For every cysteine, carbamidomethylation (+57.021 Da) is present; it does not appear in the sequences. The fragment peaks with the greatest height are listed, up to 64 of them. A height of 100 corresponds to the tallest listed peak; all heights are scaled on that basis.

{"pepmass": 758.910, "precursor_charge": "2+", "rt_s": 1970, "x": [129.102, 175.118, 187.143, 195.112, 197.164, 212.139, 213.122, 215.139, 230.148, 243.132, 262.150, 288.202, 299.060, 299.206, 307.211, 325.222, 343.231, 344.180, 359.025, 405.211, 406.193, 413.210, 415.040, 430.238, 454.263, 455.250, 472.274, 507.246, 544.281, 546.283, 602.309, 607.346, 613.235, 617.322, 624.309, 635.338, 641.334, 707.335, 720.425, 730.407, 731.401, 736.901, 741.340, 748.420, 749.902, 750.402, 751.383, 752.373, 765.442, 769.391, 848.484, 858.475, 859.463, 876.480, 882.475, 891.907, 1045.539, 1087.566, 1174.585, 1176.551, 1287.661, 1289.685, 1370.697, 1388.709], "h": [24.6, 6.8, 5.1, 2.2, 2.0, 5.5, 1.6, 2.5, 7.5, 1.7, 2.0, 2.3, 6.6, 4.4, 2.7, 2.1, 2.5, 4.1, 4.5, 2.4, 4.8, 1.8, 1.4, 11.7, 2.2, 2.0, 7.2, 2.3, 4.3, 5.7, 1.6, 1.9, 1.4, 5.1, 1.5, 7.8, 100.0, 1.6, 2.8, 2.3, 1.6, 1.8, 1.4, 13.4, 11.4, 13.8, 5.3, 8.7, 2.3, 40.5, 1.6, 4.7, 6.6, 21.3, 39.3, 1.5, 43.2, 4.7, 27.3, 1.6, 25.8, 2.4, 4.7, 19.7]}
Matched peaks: 641.334: y6+, 1045.539: y9+, 769.391: y7+, 882.475: y8+, 1174.585: y10+, 1287.661: y11+, 876.480: b7+, 1388.709: y12+, 750.402: p-H2O++ isotope, 748.420: b6+, 430.238: y4+, 749.902: p-H2O++, 635.338: b5+, 230.148: b2+, 472.274: b4+, 175.118: y1+, 212.139: b2-H2O+, 751.383: y7-H2O+, 617.322: b5-H2O+, 187.143: int(TI-CO), 406.193: int(IEY), 1087.566: b9+, 858.475: b7-H2O+, 1370.697: y12-H2O+, 544.281: y5+, 344.180: int(TIE), 720.425: a6+, 215.139: int(TI), 343.231: b3+, 405.211: int(YLQ), 730.407: b6-H2O+, 454.263: b4-H2O+, 325.222: b3-H2O+, 455.250: b4-NH3+, 262.150: y2+, 607.346: a5+, 413.210: y4-NH3+, 243.132: int(IE), 848.484: a7+, 213.122: b2-NH3+, 624.309: y6-NH3+
Peptide matches:
- KTIEYLQPNPASR, probability 0.99
Chemical formula: C67H109N19O21
Calculated monoisotopic mass: 1515.8045 Da
Share of listed intensity explained: 84%
Backbone bonds with an ion: 11 of 12
Protein: Endophilin-A1 (SH3GL2, Q99962)
Protein positions: 53-65
Organism: Homo sapiens
Observed mass: 1515.805 Da
Order not shown by the fragments: P10-A11

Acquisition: Source species: Homo sapiens. Fragmentation was done with HCD.